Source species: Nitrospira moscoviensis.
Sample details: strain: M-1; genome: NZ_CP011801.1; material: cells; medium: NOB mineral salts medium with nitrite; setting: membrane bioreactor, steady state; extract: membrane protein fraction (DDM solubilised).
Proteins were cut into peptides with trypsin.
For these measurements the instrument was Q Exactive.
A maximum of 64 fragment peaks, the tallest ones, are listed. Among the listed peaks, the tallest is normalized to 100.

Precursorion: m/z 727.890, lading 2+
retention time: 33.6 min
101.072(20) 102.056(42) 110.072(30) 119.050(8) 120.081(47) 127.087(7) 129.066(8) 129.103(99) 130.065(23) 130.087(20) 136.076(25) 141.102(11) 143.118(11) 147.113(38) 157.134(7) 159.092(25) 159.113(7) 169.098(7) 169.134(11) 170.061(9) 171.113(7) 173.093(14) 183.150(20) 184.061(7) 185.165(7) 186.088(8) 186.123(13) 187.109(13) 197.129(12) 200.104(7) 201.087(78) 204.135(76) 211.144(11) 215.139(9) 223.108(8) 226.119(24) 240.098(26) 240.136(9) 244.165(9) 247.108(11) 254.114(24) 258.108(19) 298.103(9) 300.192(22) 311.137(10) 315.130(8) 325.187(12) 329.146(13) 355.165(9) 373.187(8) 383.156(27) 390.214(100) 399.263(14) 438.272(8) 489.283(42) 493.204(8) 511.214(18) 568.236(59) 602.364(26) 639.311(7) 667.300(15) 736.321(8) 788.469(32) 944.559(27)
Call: [-17.0265]-QAAEQGVSVIVWGK
Confidence: 99%
Modifications: cyclisation to pyroglutamate on the N-terminus
Explained intensity: 73%
Cleavages seen: 10 of 13
From protein: Protein TolB (tolB, A0A0K2GGW8)
Residues: 99-112
Fragment annotation:
101.072(20)(imm Q) 102.056(42)(imm E) 110.072(30)(unassigned) 119.050(8)(unassigned) 120.081(47)(unassigned) 127.087(7)(unassigned) 129.066(8)(unassigned) 129.103(99)(y1-18) 130.065(23)(unassigned) 130.087(20)(y1-17) 136.076(25)(unassigned) 141.102(11)(unassigned) 143.118(11)(unassigned) 147.113(38)(y1) 157.134(7)(unassigned) 159.092(25)(imm W) 159.113(7)(unassigned) 169.098(7)(unassigned) 169.134(11)(unassigned) 170.061(9)(unassigned) 171.113(7)(unassigned) 173.093(14)(int. AE-28) 183.150(20)(unassigned) 184.061(7)(unassigned) 185.165(7)(unassigned) 186.088(8)(int. QG) 186.123(13)(y2-18) 187.109(13)(y2-17) 197.129(12)(unassigned) 200.104(7)(unassigned) 201.087(78)(int. AE) 204.135(76)(y2) 211.144(11)(unassigned) 215.139(9)(unassigned) 223.108(8)(unassigned) 226.119(24)(a3) 240.098(26)(int. EQ-18) 240.136(9)(unassigned) 244.165(9)(unassigned) 247.108(11)(unassigned) 254.114(24)(b3) 258.108(19)(int. EQ) 298.103(9)(unassigned) 300.192(22)(int. SVI) 311.137(10)(int. AEQ-18) 315.130(8)(int. EQG) 325.187(12)(unassigned) 329.146(13)(int. AEQ) 355.165(9)(unassigned) 373.187(8)(y3-17) 383.156(27)(b4) 390.214(100)(y3) 399.263(14)(int. VSVI) 438.272(8)(unassigned) 489.283(42)(y4) 493.204(8)(b5-18) 511.214(18)(b5) 568.236(59)(b6) 602.364(26)(y5) 639.311(7)(a7) 667.300(15)(b7) 736.321(8)(b8-18) 788.469(32)(y7) 944.559(27)(y9)